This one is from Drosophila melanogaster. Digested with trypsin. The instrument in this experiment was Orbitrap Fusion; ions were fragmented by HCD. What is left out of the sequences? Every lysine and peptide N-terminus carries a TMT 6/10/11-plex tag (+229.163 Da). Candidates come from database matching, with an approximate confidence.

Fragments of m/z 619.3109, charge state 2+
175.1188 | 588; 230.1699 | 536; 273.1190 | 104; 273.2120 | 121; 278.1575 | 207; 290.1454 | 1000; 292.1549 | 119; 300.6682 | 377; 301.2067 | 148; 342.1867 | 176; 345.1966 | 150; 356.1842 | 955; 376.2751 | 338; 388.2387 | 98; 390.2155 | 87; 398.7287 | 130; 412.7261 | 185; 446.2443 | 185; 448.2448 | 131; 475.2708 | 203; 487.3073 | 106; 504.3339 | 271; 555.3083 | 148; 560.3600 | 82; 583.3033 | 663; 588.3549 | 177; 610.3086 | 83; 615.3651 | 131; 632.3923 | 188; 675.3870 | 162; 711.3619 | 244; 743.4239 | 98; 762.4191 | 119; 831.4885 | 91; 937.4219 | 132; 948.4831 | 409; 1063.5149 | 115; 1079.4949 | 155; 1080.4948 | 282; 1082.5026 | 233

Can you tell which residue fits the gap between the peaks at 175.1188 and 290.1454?
The peaks are 115.0266 apart, matching aspartate (D) with residue mass 115.0269.

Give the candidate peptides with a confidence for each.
{"ASSLSSADDR": "99%"}

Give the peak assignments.
y1 = 175.1188, tag ion = 230.1699, y2-NH3 = 273.1190, a1 = 273.2120, y2 = 290.1454, b1 = 301.2067, b2 = 388.2387, b3 = 475.2708, a4 = 560.3600, b4 = 588.3549, precursor-H2O++ = 610.3086, b5 = 675.3870, b6 = 762.4191, y9 = 937.4219, b8 = 948.4831, b9 = 1063.5149
Probable co-eluting peptide: DTHQIAEAQQQK (3+), giving y1 = 376.2751, b2 = 446.2443, y2 = 504.3339, b3 = 583.3033, y3 = 632.3923, b4 = 711.3619, y5 = 831.4885